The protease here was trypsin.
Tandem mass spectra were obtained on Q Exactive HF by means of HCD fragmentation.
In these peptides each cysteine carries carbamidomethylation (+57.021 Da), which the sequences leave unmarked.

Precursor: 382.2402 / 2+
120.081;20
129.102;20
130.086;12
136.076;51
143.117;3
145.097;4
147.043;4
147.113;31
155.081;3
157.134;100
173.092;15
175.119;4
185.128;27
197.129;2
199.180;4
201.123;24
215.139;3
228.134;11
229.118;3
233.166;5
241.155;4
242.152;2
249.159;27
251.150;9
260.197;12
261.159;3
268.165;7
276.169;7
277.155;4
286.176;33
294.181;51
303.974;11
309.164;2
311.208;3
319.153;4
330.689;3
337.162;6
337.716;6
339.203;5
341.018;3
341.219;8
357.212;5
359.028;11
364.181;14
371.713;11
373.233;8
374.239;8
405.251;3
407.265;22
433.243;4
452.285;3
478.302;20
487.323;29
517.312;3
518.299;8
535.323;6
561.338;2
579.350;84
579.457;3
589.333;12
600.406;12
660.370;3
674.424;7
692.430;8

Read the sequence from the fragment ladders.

For precursor m/z 382.2402 and charge 2+: neutral mass 762.466 Da.

y series, C-terminal residue first, counted from water plus a proton (19.018):
y1 147.113: +128.095 = K
y2 294.181: +147.068 = F
y3 407.265: +113.084 = L/I
y4 478.302: +71.037 = A
y5 579.350: +101.048 = T
y6 692.430: +113.080 = L/I
Beyond the last y ion, up to the whole peptide (MH+): 71.04 = A

We read the b series from the N-terminus, starting from a proton (1.007):
b2 185.128: +184.121 = possibly A + L/I (order not shown)
b3 286.176: +101.048 = T
b4 357.212: +71.036 = A
Between the last b ion and the whole peptide (MH+ - H2O): 388.25 = an unresolved gap

The match is ALTALFK (calculated mass 762.464 Da). The masses do not tell L from I, so that choice is not read from the ladders.

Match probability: 99%
Labelled peaks: {"147.113": "y1", "294.181": "y2", "407.265": "y3", "478.302": "y4", "579.350": "y5", "692.430": "y6", "185.128": "b2", "286.176": "b3", "357.212": "b4", "129.102": "y1-18", "130.086": "y1-17", "276.169": "y2-18", "277.155": "y2-17", "561.338": "y5-18", "674.424": "y6-18", "337.716": "y6-18(2+)", "268.165": "b3-18", "339.203": "b4-18", "452.285": "b5-18", "157.134": "a2", "373.233": "precursor-18(2+)", "145.097": "internal-TA-28", "155.081": "internal-TA-18", "173.092": "internal-TA", "197.129": "internal-LT-18", "215.139": "internal-LT", "233.166": "internal-LF-28", "261.159": "internal-LF", "433.243": "internal-TALF", "120.081": "imm. F"}